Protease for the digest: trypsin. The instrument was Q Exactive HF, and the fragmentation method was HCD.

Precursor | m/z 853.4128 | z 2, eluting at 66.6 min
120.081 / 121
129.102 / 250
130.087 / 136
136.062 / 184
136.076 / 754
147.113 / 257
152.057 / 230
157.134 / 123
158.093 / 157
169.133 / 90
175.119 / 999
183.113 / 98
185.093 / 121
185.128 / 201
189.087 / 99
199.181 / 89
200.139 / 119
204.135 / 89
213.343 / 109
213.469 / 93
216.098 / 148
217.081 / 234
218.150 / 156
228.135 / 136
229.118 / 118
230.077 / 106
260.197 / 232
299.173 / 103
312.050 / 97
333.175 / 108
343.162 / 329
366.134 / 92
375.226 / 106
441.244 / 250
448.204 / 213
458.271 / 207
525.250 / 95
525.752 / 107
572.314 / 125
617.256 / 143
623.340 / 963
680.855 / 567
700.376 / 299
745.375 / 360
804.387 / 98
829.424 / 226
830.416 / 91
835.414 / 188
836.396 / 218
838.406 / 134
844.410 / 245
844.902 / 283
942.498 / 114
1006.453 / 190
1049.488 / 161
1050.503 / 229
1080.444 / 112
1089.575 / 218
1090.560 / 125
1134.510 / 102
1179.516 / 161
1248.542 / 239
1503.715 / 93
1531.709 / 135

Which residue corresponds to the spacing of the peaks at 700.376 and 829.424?
They sit 129.048 apart, and that matches glutamate (E) (residue mass 129.043).

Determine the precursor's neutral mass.
It comes to 1704.811 Da, via (m/z − 1.00728) × 2.

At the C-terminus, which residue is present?
The residue is arginine (R).

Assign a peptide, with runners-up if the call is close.
SEEDRFLEQNPSVR
How sure: confident
Lower-ranked matches: none found

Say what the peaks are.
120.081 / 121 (imm F)
129.102 / 250 (?)
130.087 / 136 (?)
136.062 / 184 (?)
136.076 / 754 (?)
147.113 / 257 (?)
152.057 / 230 (?)
157.134 / 123 (?)
158.093 / 157 (y1-NH3)
169.133 / 90 (?)
175.119 / 999 (y1)
183.113 / 98 (?)
185.093 / 121 (internal PS)
185.128 / 201 (?)
189.087 / 99 (a2)
199.181 / 89 (?)
200.139 / 119 (?)
204.135 / 89 (?)
213.343 / 109 (?)
213.469 / 93 (?)
216.098 / 148 (?)
217.081 / 234 (b2)
218.150 / 156 (?)
228.135 / 136 (?)
229.118 / 118 (?)
230.077 / 106 (?)
260.197 / 232 (?)
299.173 / 103 (?)
312.050 / 97 (?)
333.175 / 108 (?)
343.162 / 329 (?)
366.134 / 92 (?)
375.226 / 106 (?)
441.244 / 250 (y4-NH3)
448.204 / 213 (?)
458.271 / 207 (y4)
525.250 / 95 (?)
525.752 / 107 (?)
572.314 / 125 (y5)
617.256 / 143 (b5)
623.340 / 963 (y10++)
680.855 / 567 (y11++)
700.376 / 299 (y6)
745.375 / 360 (y12++)
804.387 / 98 (?)
829.424 / 226 (y7)
830.416 / 91 (?)
835.414 / 188 (?)
836.396 / 218 (?)
838.406 / 134 (?)
844.410 / 245 (parent-H2O++)
844.902 / 283 (parent-NH3++)
942.498 / 114 (y8)
1006.453 / 190 (b8)
1049.488 / 161 (?)
1050.503 / 229 (?)
1080.444 / 112 (?)
1089.575 / 218 (y9)
1090.560 / 125 (?)
1134.510 / 102 (b9)
1179.516 / 161 (?)
1248.542 / 239 (b10)
1503.715 / 93 (a13)
1531.709 / 135 (b13)

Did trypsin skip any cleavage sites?
1, namely after R5.

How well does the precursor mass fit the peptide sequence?
The error is +2.5 ppm relative to the theoretical m/z of 853.4106.

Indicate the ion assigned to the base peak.
At m/z 175.119: y1, corresponding to the last residue (R), charge 1+.

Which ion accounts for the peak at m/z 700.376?
The signal at m/z 700.376 is annotated y6: the last 6 residues (QNPSVR), charge 1+.